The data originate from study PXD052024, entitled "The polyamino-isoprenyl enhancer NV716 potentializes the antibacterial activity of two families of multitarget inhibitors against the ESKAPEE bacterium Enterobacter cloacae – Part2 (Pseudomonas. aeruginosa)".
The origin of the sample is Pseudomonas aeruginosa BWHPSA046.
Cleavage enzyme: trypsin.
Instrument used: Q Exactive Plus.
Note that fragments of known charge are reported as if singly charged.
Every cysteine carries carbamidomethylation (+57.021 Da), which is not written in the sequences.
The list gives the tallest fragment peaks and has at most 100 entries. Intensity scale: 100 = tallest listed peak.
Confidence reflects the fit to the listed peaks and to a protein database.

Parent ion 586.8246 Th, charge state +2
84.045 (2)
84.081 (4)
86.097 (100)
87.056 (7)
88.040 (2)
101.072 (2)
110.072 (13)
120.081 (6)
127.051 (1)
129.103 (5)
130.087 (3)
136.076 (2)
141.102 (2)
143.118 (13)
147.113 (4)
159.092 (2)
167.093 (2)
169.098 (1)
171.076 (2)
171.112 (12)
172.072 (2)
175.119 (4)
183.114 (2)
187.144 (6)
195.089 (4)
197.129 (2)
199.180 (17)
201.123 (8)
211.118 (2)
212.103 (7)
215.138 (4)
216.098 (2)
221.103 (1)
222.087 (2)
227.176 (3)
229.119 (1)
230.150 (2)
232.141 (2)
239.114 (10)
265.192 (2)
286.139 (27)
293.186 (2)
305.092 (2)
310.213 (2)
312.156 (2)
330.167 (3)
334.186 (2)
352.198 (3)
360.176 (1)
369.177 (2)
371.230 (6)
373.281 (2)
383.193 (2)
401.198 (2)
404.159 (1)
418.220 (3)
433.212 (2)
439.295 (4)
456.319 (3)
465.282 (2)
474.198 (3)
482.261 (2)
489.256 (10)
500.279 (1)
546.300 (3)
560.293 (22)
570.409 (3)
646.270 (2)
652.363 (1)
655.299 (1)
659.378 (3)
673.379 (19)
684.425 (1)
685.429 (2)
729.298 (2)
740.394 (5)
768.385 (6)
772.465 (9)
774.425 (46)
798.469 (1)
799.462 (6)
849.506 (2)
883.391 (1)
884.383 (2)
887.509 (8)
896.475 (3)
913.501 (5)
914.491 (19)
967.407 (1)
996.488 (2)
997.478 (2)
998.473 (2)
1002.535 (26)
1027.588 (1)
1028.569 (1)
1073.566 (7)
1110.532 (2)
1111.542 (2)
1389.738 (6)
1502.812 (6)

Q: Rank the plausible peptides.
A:
  VADITLAAWGR (0.99)

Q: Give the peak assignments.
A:
- imm(L/I), 86.097
- y7, 774.425
- b3, 286.139
- y9, 1002.535
- y5, 560.293
- y6, 673.379
- a2, 143.118
- b2, 171.112
- y4, 489.256
- DI-CO internal, 201.123
- y8, 887.509
- y10, 1073.566
- IT-CO internal, 187.144
- y1, 175.119
- IT internal, 215.138
- y3, 418.220
- DIT internal, 330.167
- IT-H2O internal, 197.129
- imm(D), 88.040
- imm(W), 159.092
- y2, 232.141
- b5-H2O, 482.261
- DIT-H2O internal, 312.156
- DI internal, 229.119